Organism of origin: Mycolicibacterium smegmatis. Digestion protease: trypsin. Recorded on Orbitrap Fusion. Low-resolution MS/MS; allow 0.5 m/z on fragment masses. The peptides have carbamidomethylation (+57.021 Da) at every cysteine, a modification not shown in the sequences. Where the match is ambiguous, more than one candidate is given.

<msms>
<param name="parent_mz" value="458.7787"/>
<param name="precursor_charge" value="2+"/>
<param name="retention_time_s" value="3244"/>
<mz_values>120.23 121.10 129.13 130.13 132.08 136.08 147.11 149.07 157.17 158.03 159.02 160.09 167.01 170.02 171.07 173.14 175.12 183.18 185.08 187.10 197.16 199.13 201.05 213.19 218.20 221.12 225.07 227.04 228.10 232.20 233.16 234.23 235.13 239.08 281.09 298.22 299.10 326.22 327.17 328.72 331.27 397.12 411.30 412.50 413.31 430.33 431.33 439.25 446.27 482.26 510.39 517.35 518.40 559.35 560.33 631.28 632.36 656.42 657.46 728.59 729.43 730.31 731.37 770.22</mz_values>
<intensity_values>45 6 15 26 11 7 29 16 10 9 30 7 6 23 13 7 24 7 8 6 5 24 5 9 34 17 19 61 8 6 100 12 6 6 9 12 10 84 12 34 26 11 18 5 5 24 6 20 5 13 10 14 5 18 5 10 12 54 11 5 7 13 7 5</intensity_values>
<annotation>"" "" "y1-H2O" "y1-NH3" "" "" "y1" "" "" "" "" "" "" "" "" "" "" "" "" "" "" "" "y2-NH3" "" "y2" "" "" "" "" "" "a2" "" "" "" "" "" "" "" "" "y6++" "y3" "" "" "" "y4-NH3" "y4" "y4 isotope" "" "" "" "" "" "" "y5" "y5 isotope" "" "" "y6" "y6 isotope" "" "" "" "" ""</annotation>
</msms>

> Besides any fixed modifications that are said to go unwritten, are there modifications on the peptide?
No, there is none to report.

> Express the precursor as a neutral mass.
915.543 Da, from (m/z − 1.00728) × 2.

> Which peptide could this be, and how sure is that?
1) FIPEVLAK - 99%

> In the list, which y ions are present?
y1, y2, y3, y4, y5 and y6.

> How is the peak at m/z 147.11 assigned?
The peak at m/z 147.11 comes from y1, that is, the last residue (K), charge 1+.